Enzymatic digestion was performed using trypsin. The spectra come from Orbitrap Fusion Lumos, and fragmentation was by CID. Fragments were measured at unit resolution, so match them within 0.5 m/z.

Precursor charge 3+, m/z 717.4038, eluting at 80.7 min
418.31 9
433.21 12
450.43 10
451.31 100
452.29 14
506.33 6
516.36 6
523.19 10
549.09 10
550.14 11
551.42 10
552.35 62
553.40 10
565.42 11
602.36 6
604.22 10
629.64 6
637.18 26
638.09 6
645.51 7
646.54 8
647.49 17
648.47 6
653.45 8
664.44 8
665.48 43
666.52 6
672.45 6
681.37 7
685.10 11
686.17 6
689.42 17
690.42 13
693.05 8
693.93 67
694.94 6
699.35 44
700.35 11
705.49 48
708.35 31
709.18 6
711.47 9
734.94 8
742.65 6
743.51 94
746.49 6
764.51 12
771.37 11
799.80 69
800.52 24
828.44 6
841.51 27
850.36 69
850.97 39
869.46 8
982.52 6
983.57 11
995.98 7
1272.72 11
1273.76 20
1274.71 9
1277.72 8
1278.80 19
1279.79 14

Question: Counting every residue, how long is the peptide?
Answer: The peptide is 14 residues long.

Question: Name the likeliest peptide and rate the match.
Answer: [TMTpro]-QGPPSPC[Methylthio]QQLVLTK[TMTpro]
Probability correct: 0.99

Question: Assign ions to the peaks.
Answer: 451.31 [y1], 552.35 [y2], 665.48 [y3], 764.51 [y4], 771.37 [b5], 637.18 [b9++], 693.93 [b10++], 743.51 [b11++], 799.80 [b12++], 850.36 [b13++], 647.49 [y3-H2O], 746.49 [y4-H2O], 681.37 [y9-H2O++], 841.51 [b13-H2O++], 433.21 [b1 or y1-H2O], 711.47 [prec-H2O+++], 452.29 [y1 13C], 553.40 [y2 13C], 666.52 [y3 13C]

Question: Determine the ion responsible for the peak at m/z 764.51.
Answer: The ion y4 accounts for m/z 764.51: the last 4 residues (VLTK), charge 1+.

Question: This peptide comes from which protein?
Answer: Rho GTPase-activating protein 39 (ARHGAP39, Q9C0H5), residues 362 to 375.

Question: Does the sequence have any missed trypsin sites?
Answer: None.

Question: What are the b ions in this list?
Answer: b5, b9, b10, b11, b12 and b13.